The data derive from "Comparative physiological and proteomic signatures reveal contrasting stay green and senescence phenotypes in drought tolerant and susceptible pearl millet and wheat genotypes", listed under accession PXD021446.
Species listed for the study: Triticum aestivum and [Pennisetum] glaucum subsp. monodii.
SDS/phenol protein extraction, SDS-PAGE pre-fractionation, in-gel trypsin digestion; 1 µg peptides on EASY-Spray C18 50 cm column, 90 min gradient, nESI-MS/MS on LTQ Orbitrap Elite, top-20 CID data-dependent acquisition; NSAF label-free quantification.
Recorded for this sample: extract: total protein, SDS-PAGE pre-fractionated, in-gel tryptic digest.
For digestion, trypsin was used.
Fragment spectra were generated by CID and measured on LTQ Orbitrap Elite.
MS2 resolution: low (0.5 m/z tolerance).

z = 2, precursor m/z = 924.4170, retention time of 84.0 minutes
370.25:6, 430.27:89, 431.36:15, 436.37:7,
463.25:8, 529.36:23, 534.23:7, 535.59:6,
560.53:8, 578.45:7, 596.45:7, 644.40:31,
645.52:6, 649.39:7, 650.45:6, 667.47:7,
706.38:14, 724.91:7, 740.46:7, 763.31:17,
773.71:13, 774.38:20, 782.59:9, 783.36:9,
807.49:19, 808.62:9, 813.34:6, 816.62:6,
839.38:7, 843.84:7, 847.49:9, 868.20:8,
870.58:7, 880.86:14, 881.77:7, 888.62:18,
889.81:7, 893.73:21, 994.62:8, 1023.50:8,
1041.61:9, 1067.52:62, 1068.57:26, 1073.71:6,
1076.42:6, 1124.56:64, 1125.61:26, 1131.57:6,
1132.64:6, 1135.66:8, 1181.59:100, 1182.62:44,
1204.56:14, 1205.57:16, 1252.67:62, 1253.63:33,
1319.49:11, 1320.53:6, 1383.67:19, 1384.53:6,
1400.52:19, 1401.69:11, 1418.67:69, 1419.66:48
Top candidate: DSVYMAGGPYYDVPTGR (99%)
Modifications: none
Calculated mass: 1846.8196 Da
Mass error: -0.1 ppm
Intensity explained: 73%
Measured neutral mass: 1846.819 Da
Order not fixed by the main ion series: D1-Y4, P9-Y10, P14-R17
Peak labels:
370.25:6 unknown, 430.27:89 y4, 431.36:15 y4 iso1, 436.37:7 unknown,
463.25:8 unknown, 529.36:23 y5, 534.23:7 y9^2, 535.59:6 unknown,
560.53:8 unknown, 578.45:7 unknown, 596.45:7 b5, 644.40:31 y6,
645.52:6 y6 iso1, 649.39:7 b6-H2O, 650.45:6 unknown, 667.47:7 b6,
706.38:14 b7-H2O, 724.91:7 unknown, 740.46:7 unknown, 763.31:17 b8-H2O,
773.71:13 unknown, 774.38:20 unknown, 782.59:9 unknown, 783.36:9 unknown,
807.49:19 y7, 808.62:9 y7 iso1, 813.34:6 unknown, 816.62:6 unknown,
839.38:7 unknown, 843.84:7 unknown, 847.49:9 unknown, 868.20:8 unknown,
870.58:7 unknown, 880.86:14 unknown, 881.77:7 unknown, 888.62:18 unknown,
889.81:7 unknown, 893.73:21 unknown, 994.62:8 unknown, 1023.50:8 b10-H2O,
1041.61:9 b10, 1067.52:62 y9, 1068.57:26 y9 iso1, 1073.71:6 unknown,
1076.42:6 unknown, 1124.56:64 y10, 1125.61:26 y10 iso1, 1131.57:6 unknown,
1132.64:6 unknown, 1135.66:8 unknown, 1181.59:100 y11, 1182.62:44 y11 iso1,
1204.56:14 b11, 1205.57:16 unknown, 1252.67:62 y12, 1253.63:33 y12 iso1,
1319.49:11 b12, 1320.53:6 b12 iso1, 1383.67:19 y13, 1384.53:6 y13 iso1,
1400.52:19 unknown, 1401.69:11 unknown, 1418.67:69 b13, 1419.66:48 b13 iso1